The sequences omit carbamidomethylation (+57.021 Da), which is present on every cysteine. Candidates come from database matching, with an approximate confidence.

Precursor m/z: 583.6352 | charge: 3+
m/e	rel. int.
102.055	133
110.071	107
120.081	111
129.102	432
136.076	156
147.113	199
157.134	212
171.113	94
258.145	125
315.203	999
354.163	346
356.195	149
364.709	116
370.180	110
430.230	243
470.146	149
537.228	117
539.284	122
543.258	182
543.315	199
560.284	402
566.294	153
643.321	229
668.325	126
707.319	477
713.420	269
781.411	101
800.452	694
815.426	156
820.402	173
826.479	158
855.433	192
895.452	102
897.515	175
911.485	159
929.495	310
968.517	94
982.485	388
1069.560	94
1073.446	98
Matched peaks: no assignments
Proposed peptides: no peptide assigned
Precursor neutral mass: 1747.884 Da

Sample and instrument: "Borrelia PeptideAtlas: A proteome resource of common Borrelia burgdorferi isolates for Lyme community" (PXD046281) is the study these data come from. The sample was obtained from Borreliella burgdorferi. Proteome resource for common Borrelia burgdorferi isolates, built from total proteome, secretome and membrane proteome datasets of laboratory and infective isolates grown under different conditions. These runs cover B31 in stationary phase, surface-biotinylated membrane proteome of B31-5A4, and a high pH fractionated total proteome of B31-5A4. Recorded for this sample: run type: fraction series; strain: B31-5A4; extract: total proteome, high pH reversed-phase fractionation; fraction: fraction 7.